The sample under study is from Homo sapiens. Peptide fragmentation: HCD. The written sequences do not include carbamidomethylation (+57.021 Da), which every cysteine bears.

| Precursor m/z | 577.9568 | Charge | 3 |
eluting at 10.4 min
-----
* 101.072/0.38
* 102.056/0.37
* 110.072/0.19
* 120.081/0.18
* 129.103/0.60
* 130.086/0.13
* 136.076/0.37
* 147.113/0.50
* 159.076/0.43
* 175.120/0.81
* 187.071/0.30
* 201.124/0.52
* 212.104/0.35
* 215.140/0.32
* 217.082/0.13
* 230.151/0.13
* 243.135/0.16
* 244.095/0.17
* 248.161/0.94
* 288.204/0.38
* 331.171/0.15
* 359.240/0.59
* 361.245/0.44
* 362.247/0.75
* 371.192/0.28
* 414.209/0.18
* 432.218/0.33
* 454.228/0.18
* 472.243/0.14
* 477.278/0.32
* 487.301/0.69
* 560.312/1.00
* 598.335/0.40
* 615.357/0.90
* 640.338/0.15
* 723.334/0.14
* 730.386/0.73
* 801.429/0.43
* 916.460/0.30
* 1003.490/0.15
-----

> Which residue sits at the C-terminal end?
Arginine, written R.

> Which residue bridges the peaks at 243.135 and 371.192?
gap=128.057; residue=glutamine (Q); residue mass=128.059

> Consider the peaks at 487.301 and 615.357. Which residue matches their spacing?
Between the peaks lies a gap of 128.056, matching glutamine (Q), for which the residue mass is 128.059.

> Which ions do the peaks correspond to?
y1 +R at 175.120, y2 +L at 288.204, y3 +A at 359.240, y4 +Q at 487.301, y5 +Q at 615.357, y6 +D at 730.386, y7 +A at 801.429, y8 +D at 916.460, y9 +S at 1003.490, b2 +LE at 243.135, b3 +Q at 371.192, b4 +T at 472.243, y5-NH3 at 598.335, b4-H2O at 454.228, b6-H2O at 640.338, a2 at 215.140, int SA at 159.076, int DA at 187.071, int TV at 201.124, int DQ at 244.095, immonium Q at 101.072, immonium E at 102.056

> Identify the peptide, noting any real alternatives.
LEQTVSASDADQQALR 0.99

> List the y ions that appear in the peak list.
y1, y2, y3, y4, y5, y6, y7, y8 and y9.